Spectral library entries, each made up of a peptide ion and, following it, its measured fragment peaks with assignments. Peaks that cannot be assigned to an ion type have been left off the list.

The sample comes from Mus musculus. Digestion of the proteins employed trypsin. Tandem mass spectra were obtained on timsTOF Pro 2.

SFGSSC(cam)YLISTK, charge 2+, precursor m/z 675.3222
207.113 ... 25% "a2"
235.108 ... 31% "b2"
448.278 ... 15% "y4"
524.216 ... 12% "SC(cam)YL internal"
549.265 ... 20% "y10-H2O^2"
561.366 ... 12% "y5"
724.422 ... 29% "y6"
884.455 ... 19% "y7"
953.473 ... 8% "y8-H2O"
971.486 ... 30% "y8"
1058.519 ... 23% "y9"
1097.532 ... 12% "y10-H2O"
1115.540 ... 100% "y10"
Assignment confidence: near certain, 99%

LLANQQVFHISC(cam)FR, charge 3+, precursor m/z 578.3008
371.168 ... 13% "NQQ internal"
410.199 ... 13% "y6^2"
569.248 ... 53% "y4"
588.296 ... 20% "y9-H2O^2"
588.781 ... 25% "y9-NH3^2"
652.813 ... 13% "y10-NH3^2"
682.333 ... 61% "y5"
753.865 ... 49% "y12^2"
819.392 ... 100% "y6"
966.459 ... 70% "y7"
1065.530 ... 13% "y8"
1193.587 ... 29% "y9"
1194.600 ... 39% "y9 13C"
Assignment confidence: near certain, 99%